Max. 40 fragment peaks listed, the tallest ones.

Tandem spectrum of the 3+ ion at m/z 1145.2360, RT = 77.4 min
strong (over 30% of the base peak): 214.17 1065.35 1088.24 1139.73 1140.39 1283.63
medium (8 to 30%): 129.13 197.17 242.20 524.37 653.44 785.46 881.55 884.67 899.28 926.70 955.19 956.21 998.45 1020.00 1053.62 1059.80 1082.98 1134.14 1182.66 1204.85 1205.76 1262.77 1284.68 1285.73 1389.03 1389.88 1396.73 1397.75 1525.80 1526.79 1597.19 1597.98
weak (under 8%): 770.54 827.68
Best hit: QIPFGDVRLPPPADYNKEITEGDEVEVYSR
Conf.: 90%
Other candidates: n/a
PTMs: none; Chemical formula: C153H233N39O51; Error: +0.7 ppm; Share of listed intensity explained: 62%; Bonds covered: 13 of 29; Protein: RNA-binding protein FXR2 (FXR2, P51116); Precursor neutral mass: 3432.686 Da; Stretches of unproven order: Q1-I2, P3-D6, V7-L9, P10-Y15, G22-D23, E24-V25, V27-R30
Peak assignments: a2 (214.17), b2 (242.20), y4 (524.37), y5 (653.44), y14^2 (827.68), y7 (881.55), y15^2 (884.67), b17^2 (955.19), b18^2 (1020.00), y9 (1053.62), y28^3 (1065.35), precursor-H2O^3 (1139.73), y10 (1182.66), y21^2 (1204.85), y11 (1283.63), y11 13C (1284.68), y24^2 (1389.03), y12 (1396.73), y12 13C (1397.75), y13 (1525.80), y13 13C (1526.79), y28^2 (1597.19)

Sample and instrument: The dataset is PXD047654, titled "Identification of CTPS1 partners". Taxonomy: Homo sapiens. Conditions of this sample: strain: HEK293T; material: cells; extract: GFP-Trap immunoprecipitate, on-bead tryptic digest. Protease used: trypsin. The fragmentation method was HCD, and the measurements were made on Orbitrap Fusion. Fragment tolerance: 0.5 m/z.